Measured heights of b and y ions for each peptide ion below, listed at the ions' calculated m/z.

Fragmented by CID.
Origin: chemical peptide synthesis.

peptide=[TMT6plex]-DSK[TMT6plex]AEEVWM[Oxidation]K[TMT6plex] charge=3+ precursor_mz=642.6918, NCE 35
- pk 345.197 12 "b1"
- pk 355.199 2 "y3^2"
- pk 376.276 15 "y1"
- pk 395.247 5 "b3^2"
- pk 404.733 1 "y4^2"
- pk 430.766 4 "b4^2"
- pk 432.229 2 "b2"
- pk 495.287 49 "b5^2"
- pk 523.311 9 "y2"
- pk 559.808 100 "b6^2"
- pk 569.294 2 "y7^2"
- pk 609.343 35 "b7^2"
- pk 702.382 27 "b8^2"
- pk 709.390 17 "y3"
- pk 747.923 1 "y8^2"
- pk 775.900 8 "b9^2"
- pk 789.487 1 "b3"
- pk 791.439 12 "y9^2"
- pk 808.459 11 "y4"
- pk 860.524 1 "b4"
- pk 937.501 6 "y5"
- pk 989.567 2 "b5"
- pk 1066.544 1 "y6"
- pk 1118.609 3 "b6"
- pk 1217.678 4 "b7"

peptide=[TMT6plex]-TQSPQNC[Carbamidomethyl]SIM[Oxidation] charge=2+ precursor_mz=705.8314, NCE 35
- pk 279.137 3 "y2"
- pk 366.169 4 "y3"
- pk 459.276 1 "b2"
- pk 526.200 9 "y4"
- pk 546.308 100 "b3"
- pk 640.243 12 "y5"
- pk 643.361 6 "b4"
- pk 771.420 11 "b5"
- pk 865.354 92 "y7"
- pk 885.463 11 "b6"
- pk 1045.493 12 "b7"
- pk 1132.525 8 "b8"
- pk 1245.609 24 "b9"

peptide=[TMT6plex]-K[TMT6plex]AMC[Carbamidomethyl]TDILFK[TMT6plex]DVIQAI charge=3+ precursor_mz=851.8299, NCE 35
- pk 525.796 6 "b5^2"
- pk 583.309 67 "b6^2"
- pk 587.428 3 "b1"
- pk 638.397 3 "y9^2"
- pk 639.851 42 "b7^2"
- pk 694.939 18 "y10^2"
- pk 696.393 33 "b8^2"
- pk 752.453 6 "y11^2"
- pk 769.927 24 "b9^2"
- pk 789.506 6 "b3"
- pk 802.977 12 "y12^2"
- pk 948.556 36 "b10^2"
- pk 949.536 9 "b4"
- pk 1006.070 15 "b11^2"
- pk 1015.635 15 "y7"
- pk 1055.604 58 "b12^2"
- pk 1112.146 100 "b13^2"
- pk 1162.703 18 "y8"
- pk 1165.611 3 "b6"
- pk 1176.175 6 "b14^2"
- pk 1211.694 6 "b15^2"
- pk 1275.787 6 "y9"
- pk 1388.871 6 "y10"
- pk 1391.779 3 "b8"

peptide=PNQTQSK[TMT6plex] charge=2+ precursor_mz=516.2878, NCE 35
- pk 212.103 20 "b2"
- pk 340.162 29 "b3"
- pk 346.711 2 "y4^2"
- pk 376.276 36 "y1"
- pk 410.740 11 "y5^2"
- pk 441.209 25 "b4"
- pk 463.308 100 "y2"
- pk 467.761 14 "y6^2"
- pk 569.268 22 "b5"
- pk 591.366 62 "y3"
- pk 656.300 6 "b6"
- pk 692.414 70 "y4"
- pk 820.473 33 "y5"
- pk 934.516 2 "y6"